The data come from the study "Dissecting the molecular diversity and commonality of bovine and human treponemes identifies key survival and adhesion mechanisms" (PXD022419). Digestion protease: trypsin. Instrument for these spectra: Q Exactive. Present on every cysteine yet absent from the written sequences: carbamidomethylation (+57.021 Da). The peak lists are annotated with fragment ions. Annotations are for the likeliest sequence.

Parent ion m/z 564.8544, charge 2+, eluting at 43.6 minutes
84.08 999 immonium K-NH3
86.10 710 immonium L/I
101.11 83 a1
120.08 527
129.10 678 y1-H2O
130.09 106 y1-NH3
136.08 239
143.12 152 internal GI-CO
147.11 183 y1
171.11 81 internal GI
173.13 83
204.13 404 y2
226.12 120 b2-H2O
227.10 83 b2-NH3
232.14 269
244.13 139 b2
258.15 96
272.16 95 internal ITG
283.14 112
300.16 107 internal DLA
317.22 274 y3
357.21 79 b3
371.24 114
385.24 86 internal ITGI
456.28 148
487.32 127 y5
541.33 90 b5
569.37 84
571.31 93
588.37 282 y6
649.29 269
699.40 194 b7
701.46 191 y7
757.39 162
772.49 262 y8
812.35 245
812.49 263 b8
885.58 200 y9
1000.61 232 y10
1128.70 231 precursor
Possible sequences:
1. KDLAITGIIGK: very high
PTMs: none; Molecular formula: C51H93N13O15; Mass error: +2.5 ppm; Explained intensity: 73%; Cleavages seen: 10 of 10; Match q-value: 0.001